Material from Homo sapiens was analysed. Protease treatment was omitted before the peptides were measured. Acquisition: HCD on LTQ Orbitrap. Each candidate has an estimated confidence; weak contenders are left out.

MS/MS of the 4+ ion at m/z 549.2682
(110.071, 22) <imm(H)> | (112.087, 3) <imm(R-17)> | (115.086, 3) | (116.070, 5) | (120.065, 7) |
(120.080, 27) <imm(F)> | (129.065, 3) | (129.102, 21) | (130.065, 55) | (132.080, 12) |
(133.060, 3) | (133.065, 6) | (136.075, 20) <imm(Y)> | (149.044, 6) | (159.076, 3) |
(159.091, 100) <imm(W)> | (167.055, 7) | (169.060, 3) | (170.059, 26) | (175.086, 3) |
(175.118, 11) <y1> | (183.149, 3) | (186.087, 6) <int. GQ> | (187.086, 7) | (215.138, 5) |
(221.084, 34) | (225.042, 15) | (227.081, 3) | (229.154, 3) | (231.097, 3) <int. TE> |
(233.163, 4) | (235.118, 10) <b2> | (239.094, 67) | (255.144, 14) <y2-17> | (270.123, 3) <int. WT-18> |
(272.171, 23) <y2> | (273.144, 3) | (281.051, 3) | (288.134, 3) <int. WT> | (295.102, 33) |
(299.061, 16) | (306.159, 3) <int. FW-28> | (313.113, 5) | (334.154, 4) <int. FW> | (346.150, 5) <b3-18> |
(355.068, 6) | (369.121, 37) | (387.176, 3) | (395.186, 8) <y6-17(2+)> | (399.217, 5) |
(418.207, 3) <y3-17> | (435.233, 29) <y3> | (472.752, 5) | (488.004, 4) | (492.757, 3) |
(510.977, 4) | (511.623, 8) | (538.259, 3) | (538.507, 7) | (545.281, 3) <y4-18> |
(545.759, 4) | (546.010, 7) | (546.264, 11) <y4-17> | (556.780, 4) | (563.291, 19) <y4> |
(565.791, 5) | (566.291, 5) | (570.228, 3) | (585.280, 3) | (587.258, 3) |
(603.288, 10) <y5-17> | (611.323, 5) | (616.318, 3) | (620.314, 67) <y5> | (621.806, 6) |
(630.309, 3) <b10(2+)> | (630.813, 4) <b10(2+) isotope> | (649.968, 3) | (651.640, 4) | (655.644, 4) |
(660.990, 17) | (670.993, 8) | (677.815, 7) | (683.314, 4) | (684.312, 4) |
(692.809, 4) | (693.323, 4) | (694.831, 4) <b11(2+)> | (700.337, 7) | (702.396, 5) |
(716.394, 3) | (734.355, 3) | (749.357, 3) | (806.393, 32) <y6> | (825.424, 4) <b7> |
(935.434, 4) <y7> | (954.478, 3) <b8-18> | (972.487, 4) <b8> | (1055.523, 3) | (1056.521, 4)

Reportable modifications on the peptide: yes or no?
No modification to report.

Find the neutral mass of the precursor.
Multiplying (m/z − 1.00728) by 4 gives a neutral mass of 2193.044 Da.

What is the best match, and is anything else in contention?
HPEKGYLFWTEWGQYPR (prob. 99%)

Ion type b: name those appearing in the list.
b2, b7, b8, b10 and b11.

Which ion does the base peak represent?
m/z 159.091, ion imm(W), the immonium ion of tryptophan.

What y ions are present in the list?
y1, y2, y3, y4, y5, y6 and y7.